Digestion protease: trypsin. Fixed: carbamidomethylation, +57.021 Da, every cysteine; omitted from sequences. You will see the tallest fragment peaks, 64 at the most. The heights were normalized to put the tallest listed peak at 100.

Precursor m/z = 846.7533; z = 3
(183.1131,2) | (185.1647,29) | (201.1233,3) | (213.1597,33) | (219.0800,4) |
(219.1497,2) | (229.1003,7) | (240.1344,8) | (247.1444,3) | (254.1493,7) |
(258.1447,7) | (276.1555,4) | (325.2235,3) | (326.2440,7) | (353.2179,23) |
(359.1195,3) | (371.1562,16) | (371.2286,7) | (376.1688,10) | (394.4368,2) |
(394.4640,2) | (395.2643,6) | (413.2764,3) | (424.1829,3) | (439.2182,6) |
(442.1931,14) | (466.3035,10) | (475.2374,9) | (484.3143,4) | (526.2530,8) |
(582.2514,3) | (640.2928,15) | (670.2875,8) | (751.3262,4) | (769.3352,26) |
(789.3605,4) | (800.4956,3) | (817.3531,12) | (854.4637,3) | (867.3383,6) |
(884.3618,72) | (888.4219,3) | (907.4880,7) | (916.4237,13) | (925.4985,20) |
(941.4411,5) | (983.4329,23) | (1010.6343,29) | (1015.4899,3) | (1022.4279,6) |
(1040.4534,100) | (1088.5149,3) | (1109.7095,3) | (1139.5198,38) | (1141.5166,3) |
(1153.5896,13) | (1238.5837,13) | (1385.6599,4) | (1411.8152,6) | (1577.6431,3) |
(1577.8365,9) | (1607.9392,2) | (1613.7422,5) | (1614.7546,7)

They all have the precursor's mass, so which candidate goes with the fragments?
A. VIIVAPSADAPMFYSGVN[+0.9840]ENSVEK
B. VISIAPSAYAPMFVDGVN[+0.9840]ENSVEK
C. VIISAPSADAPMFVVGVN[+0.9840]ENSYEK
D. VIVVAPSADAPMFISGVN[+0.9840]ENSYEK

C, that is, VIISAPSADAPMFVVGVN[+0.9840]ENSYEK.

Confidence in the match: near certain, 99%
Peak labels:
183.1131: IS-H2O internal
185.1647: a2
201.1233: IS internal
213.1597: b2
219.1497: FV-CO internal
229.1003: PM internal
247.1444: FV internal
258.1447: y2-H2O
276.1555: y2
326.2440: b3
359.1195: N[+0.9840]EN internal
371.1562: PSAD internal
376.1688: y6-H2O²⁺
395.2643: b4-H2O
413.2764: b4
439.2182: y3
442.1931: PSADA internal
466.3035: b5-H2O
475.2374: PMFV internal
484.3143: b5
526.2530: y4
640.2928: y5
751.3262: y6-H2O
769.3352: y6
854.4637: b9
867.3383: y7-NH3
884.3618: y7
907.4880: b10-H2O
925.4985: b10
983.4329: y8
1040.4534: y9
1139.5198: y10
1153.5896: b12
1238.5837: y11
1385.6599: y12
1613.7422: y14
1614.7546: y14 13C